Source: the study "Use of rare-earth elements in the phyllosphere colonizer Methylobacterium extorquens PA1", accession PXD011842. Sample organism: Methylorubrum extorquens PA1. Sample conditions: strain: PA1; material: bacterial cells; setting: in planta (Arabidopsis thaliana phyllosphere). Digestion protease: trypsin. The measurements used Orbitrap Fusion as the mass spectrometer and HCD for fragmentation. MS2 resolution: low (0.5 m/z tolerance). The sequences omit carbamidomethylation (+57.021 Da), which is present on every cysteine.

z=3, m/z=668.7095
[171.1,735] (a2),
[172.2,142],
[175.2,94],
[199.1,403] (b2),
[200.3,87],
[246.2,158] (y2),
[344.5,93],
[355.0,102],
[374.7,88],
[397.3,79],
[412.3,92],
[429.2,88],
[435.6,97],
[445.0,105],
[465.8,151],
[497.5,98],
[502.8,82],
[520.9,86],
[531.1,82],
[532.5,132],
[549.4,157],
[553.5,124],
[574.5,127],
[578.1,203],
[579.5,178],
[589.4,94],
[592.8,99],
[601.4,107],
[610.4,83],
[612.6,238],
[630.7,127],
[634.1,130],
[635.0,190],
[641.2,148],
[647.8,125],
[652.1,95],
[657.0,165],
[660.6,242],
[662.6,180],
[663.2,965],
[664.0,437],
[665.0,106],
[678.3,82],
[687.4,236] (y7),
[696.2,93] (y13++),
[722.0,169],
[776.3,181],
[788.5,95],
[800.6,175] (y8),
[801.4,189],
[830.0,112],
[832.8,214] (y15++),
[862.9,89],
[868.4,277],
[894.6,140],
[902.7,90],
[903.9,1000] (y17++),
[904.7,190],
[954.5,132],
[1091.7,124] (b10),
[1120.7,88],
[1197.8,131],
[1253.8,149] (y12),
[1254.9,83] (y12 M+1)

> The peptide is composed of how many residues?
Number of residues: 19.

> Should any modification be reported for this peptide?
No modification to report.

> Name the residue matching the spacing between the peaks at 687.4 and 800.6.
It works out to 113.2, which fits leucine or isoleucine (L/I) (residue mass 113.1).

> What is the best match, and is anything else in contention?
VVAAICHGPWLLIEAGAVK [very strong]